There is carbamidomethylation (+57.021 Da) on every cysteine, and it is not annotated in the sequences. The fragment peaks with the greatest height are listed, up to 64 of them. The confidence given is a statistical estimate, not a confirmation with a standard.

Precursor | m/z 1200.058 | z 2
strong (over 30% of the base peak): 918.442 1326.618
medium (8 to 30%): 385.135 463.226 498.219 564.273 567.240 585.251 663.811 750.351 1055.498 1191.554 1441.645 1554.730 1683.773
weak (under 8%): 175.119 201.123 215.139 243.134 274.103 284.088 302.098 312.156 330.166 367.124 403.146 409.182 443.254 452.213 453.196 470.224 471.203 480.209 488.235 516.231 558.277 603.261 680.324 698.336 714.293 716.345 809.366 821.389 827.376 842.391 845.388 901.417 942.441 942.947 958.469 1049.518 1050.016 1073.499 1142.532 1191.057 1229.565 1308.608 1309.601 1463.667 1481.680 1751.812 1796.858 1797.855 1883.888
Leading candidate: EGDTLSLEIDPSSHPAWTGGSSR
Probability correct: 99%
Monoisotopic mass: 2398.1037 Da; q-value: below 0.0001; Source protein: Large ribosomal subunit protein bL31 (rpmE, Q5LNE9); Location: 31-53; Order not fixed by the main ion series: E1-D3, G19-S22
Interpreted peaks:
| m/z | ion |
|---|---|
| 1326.618 | y13 |
| 918.442 | y9 |
| 1441.645 | y14 |
| 564.273 | y6 |
| 385.135 | b4-H2O |
| 1683.773 | y16 |
| 1554.730 | y15 |
| 663.811 | y13++ |
| 585.251 | b6-H2O |
| 1055.498 | y10 |
| 1191.554 | precursor-NH3++ |
| 463.226 | y5 |
| 498.219 | b5-H2O |
| 750.351 | y7 |
| 1883.888 | y18 |
| 845.388 | b8 |
| 827.376 | b8-H2O |
| 1309.601 | y13-NH3 |
| 1191.057 | precursor-H2O++ |
| 1073.499 | b10 |
| 516.231 | b5 |
| 403.146 | b4 |
| 698.336 | b7-H2O |
| 1481.680 | b14 |
| 603.261 | b6 |
| 1308.608 | y13-H2O |
| 1142.532 | y11 |
| 1797.855 | y17 M+1 |
| 330.166 | internal DTL |
| 942.947 | y18++ M+1 |
| 488.235 | a5 |
| 716.345 | b7 |
| 1796.858 | y17 |
| 1229.565 | y12 |
| 1050.016 | y20++ M+1 |
| 821.389 | y8 |
| 1463.667 | b14-H2O |
| 201.123 | internal LS |
| 942.441 | y18++ |
| 302.098 | b3 |
| 243.134 | internal LE |
| 175.119 | y1 |
| 274.103 | a3 |
| 284.088 | b3-H2O |
| 409.182 | internal PSSH |
| 312.156 | internal DTL-H2O |
| 958.469 | b9 |
| 215.139 | internal TL |
| 842.391 | y16++ |
| 901.417 | y9-NH3 |
| 1049.518 | y20++ |

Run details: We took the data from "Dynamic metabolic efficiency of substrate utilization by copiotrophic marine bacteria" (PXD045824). The study covers Alteromonas macleodii and Ruegeria pomeroyi DSS-3. Conditions of this sample: strain: DSS-3; material: cells; medium: glucose + acetate. The proteins underwent trypsin digestion. Tandem mass spectra were obtained on Orbitrap Fusion.